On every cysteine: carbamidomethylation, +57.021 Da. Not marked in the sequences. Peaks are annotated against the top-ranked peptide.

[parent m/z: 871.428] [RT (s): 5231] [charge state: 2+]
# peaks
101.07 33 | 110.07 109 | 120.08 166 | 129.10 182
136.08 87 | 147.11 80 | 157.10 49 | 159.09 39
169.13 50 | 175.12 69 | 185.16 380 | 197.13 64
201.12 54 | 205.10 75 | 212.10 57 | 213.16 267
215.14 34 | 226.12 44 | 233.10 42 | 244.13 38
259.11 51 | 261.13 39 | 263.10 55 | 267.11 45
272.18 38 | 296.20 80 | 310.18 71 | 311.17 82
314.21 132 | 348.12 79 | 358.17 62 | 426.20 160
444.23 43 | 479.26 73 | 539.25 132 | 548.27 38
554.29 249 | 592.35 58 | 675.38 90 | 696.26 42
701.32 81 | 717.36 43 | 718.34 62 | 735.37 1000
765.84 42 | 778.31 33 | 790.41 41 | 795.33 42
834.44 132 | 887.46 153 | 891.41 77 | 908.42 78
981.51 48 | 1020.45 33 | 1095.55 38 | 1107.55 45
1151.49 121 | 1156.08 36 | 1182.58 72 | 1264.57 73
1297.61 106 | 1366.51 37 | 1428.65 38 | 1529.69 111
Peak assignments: y2 +KY at 310.18; y4 +ND at 539.25; y6 +PV at 735.37; y7 +V at 834.44; y8 +F at 981.51; y9 +N at 1095.55; y10 +S at 1182.58; y11 +D at 1297.61; y12 +M at 1428.65; y13 +T at 1529.69; b2 +IV at 213.16; b3 +T at 314.21; b8 at 908.42; y6-H2O at 717.36; y6-NH3 at 718.34; b3-H2O at 296.20; a2 at 185.16; int VP-CO at 169.13; int VP at 197.13; int VT at 201.12; int TM-CO at 205.10; int TM at 233.10; int DK at 244.13; int PVN at 311.17; int TMD at 348.12; int NDK at 358.17; int PVND at 426.20; int PVNDK at 554.29; Imm-F at 120.08; Imm-Y at 136.08
First choice: IVTMDSNFVPVNDKY [almost certain, 99%]
Chemical formula: C78H120N18O25S | Explained intensity: 66% | Order not fixed by the main ion series: I1-V2, P10-V11, N12-D13, K14-Y15

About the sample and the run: The origin of the sample is Homo sapiens. Recorded for this sample: material: saliva; clinical group: healthy; fraction: 6. The method of fragmentation was HCD.